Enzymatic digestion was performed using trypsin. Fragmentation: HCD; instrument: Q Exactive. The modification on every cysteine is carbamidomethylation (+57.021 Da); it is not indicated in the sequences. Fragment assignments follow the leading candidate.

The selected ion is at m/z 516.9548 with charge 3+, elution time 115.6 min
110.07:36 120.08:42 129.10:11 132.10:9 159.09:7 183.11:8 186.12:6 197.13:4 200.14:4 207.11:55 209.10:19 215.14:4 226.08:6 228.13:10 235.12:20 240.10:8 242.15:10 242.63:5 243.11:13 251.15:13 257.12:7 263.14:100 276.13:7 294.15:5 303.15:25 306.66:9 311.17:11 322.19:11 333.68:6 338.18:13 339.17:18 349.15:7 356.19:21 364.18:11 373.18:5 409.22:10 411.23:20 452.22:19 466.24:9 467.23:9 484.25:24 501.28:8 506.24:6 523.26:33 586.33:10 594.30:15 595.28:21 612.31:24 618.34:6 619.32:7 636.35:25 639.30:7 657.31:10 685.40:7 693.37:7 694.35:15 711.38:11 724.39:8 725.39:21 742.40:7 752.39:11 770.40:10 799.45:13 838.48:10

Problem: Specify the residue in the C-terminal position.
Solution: Alanine, symbol A.

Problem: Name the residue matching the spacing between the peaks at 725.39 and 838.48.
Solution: The step is 113.09; leucine or isoleucine (L/I) has residue mass 113.08 and matches it.

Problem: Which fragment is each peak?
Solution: 110.07 = imm H, 484.25 = b4, 612.31 = b5, 595.28 = b5-NH3, 356.19 = b3, 725.39 = y7, 411.23 = y4, 452.22 = internal NSIH, 339.17 = b3-NH3, 594.30 = b5-H2O, 694.35 = b6-NH3, 243.11 = b2, 338.18 = b3-H2O, 322.19 = internal IHA, 711.38 = b6, 838.48 = y8, 409.22 = internal SIHA, 467.23 = b4-NH3, 466.24 = b4-H2O, 693.37 = b6-H2O, 226.08 = b2-NH3

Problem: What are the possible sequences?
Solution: QNIQQVINSIHALA (confident)

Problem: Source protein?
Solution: Transgelin (NEMVEDRAFT_v1g195118, A7T059), residues 96 to 109.

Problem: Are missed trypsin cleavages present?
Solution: Count: 0.